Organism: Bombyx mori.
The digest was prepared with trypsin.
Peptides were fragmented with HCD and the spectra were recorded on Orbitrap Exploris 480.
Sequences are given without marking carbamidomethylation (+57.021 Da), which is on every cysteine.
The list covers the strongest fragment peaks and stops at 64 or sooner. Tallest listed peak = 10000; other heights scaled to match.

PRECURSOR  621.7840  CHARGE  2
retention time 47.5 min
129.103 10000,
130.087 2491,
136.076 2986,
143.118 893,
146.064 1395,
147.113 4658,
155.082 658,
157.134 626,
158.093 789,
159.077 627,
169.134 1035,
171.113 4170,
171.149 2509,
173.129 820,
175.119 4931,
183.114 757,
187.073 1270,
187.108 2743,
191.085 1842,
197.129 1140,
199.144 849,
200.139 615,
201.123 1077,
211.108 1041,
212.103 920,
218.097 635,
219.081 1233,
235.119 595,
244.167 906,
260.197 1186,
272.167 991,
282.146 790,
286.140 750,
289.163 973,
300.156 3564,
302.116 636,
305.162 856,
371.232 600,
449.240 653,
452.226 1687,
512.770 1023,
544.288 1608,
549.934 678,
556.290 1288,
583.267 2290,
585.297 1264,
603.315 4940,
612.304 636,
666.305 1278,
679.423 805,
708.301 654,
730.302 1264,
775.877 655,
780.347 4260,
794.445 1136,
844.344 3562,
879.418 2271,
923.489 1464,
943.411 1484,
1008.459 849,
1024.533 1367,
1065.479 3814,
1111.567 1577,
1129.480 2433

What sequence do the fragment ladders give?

Charge 2+ and m/z 621.7840 put the neutral mass of the precursor at 1241.553 Da.

In the y series, reading runs from the C-terminus and begins at water plus a proton (19.018):
y1 175.119: +156.101 = R
y2 289.163: +114.044 = N
y3 452.226: +163.063 = Y
y4 583.267: +131.041 = M
y5 730.302: +147.035 = M(+15.99)
y6 844.344: +114.042 = N
y7 943.411: +99.067 = V
y? 1129.480: +186.069 = a gap (could be W, or A + D, or E + G, in either order)
Going from the last y ion to the whole peptide (MH+): 113.08 = L/I

The b ladder begins at 1.007 (a proton) and is read from the N-terminus:
b2 171.113: +170.106 = a gap (could be A + V, or G + L/I, in either order)
b3 300.156: +129.043 = E

Given the precursor mass, the b ion at 171.113 and the y ion at 1129.480 break bonds that are 57.03 apart: G

The match is IGEVNM[+15.9949]MYNR (calculated mass 1241.553 Da). The masses do not tell L from I, so that choice is not read from the ladders.

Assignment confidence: probable
Ions assigned: 136.076 Imm-Y; 143.118 a2; 158.093 y1-NH3; 171.113 b2; 175.119 y1; 282.146 b3-H2O; 286.140 int GEV; 289.163 y2; 300.156 b3; 452.226 y3; 583.267 y4; 666.305 y5-CH4SO; 730.302 y5; 780.347 y6-CH4SO; 844.344 y6; 879.418 y7-CH4SO; 943.411 y7; 1008.459 y8-CH4SO; 1065.479 y9-CH4SO; 1129.480 y9